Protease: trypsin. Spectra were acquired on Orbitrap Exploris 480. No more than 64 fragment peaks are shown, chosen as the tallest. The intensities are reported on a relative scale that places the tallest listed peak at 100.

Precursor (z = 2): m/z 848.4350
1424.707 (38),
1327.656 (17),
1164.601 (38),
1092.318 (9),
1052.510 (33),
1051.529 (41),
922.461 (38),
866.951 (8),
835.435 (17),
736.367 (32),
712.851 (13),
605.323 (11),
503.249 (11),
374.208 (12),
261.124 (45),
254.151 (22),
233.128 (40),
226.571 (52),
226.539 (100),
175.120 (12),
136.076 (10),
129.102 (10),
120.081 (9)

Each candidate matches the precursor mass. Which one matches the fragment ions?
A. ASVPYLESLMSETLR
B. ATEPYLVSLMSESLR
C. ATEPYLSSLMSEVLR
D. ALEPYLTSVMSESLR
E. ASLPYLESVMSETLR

ASLPYLESVMSETLR, labeled E. Matched ions (b and y): 3 for A, 3 for B, 1 for C, 1 for D and 10 for E.

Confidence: 99%
Peak annotations:
* 136.08 = Imm-Y
* 175.12 = y1
* 233.13 = internal PY-CO
* 254.15 = b3-H2O
* 261.12 = internal PY
* 374.21 = internal LPY
* 503.25 = internal PYLE
* 605.32 = y5
* 712.85 = y12++
* 736.37 = y6
* 835.44 = y7
* 922.46 = y8
* 1051.53 = y9
* 1164.60 = y10
* 1327.66 = y11
* 1424.71 = y12